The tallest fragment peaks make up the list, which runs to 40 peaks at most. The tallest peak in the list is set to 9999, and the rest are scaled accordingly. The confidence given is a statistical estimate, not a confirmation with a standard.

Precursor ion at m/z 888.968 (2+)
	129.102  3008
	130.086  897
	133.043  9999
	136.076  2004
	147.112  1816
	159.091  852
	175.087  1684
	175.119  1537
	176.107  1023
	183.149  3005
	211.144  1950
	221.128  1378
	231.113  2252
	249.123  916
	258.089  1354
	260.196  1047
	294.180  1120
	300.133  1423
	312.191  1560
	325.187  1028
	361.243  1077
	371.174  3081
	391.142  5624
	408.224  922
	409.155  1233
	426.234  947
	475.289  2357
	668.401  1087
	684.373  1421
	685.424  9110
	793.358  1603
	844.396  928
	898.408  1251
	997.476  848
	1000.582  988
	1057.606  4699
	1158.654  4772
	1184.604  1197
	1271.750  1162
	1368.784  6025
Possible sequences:
- FTC(cam)PLTGLW(ox)PINTLK - 75%
- other - 25%
Interpreted peaks:
129.102,y(1)-H2O+
130.086,y(1)-NH3+
133.043,Imm-C(cam)
147.112,y(1)+
159.091,Imm-W
183.149,int PL-CO
211.144,int PL
221.128,a(2)+
231.113,b(2)-H2O+
249.123,b(2)+
258.089,int C(cam)P
260.196,y(2)+
294.180,int PLT-H2O
300.133,int W(ox)P
312.191,int PLT
325.187,int PIN
361.243,y(3)+
371.174,int C(cam)PL
391.142,b(3)-H2O+
409.155,b(3)+
426.234,int PINT
475.289,y(4)+
668.401,y(6)-NH3+
684.373,int PLTGLW(ox)
685.424,y(6)+
1000.582,y(8)+
1057.606,y(9)+
1158.654,y(10)+
1271.750,y(11)+
1368.784,y(12)+

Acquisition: enzyme=trypsin.